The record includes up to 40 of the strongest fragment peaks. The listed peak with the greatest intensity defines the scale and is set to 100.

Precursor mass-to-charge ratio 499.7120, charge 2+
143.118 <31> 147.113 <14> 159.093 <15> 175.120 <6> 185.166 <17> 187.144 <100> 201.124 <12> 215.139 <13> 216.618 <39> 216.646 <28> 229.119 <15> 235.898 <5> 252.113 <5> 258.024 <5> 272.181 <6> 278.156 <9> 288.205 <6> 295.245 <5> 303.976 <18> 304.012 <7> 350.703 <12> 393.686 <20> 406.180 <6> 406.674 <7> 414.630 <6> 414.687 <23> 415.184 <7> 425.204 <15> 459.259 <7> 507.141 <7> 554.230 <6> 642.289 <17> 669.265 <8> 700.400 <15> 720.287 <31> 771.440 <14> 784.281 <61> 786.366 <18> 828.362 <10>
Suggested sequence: TLDDM[Oxidation]EMK
Estimated probability: 90%
Other possibilities: TLDDMEM[Oxidation]K, probability 10%
Mods: oxidation on M5
Molecular formula: C39H67N9O17S2
Intensity explained: 39%
Source protein: Regulator of G-protein signaling 9-binding protein (rgs9bp, E7EYT5)
Position in protein: 178-185
Observed mass: 997.409 Da
Order not shown by the fragments: T1-L2, M5-E6
Annotation (top candidate):
143.118 <31>(none) 147.113 <14>(y_1) 159.093 <15>(none) 175.120 <6>(none) 185.166 <17>(none) 187.144 <100>(a_2) 201.124 <12>(none) 215.139 <13>(b_2) 216.618 <39>(none) 216.646 <28>(none) 229.119 <15>(none) 235.898 <5>(none) 252.113 <5>(none) 258.024 <5>(none) 272.181 <6>(none) 278.156 <9>(y_2) 288.205 <6>(none) 295.245 <5>(none) 303.976 <18>(none) 304.012 <7>(none) 350.703 <12>(none) 393.686 <20>(none) 406.180 <6>(none) 406.674 <7>(none) 414.630 <6>(none) 414.687 <23>(none) 415.184 <7>(none) 425.204 <15>(none) 459.259 <7>(none) 507.141 <7>(int DDM[Oxidation]E) 554.230 <6>(y_4) 642.289 <17>(none) 669.265 <8>(y_5) 700.400 <15>(none) 720.287 <31>(y_6-CH4SO) 771.440 <14>(none) 784.281 <61>(y_6) 786.366 <18>(none) 828.362 <10>(none)

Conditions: The origin of the sample is Danio rerio. Sample conditions: material: photoreceptor outer segments (retina); genotype: bbs1 knockout; time: adult, 5 months; extract: sucrose gradient enriched outer segments. Protease used: trypsin. Mass spectrometer Q Exactive HF, fragmentation HCD.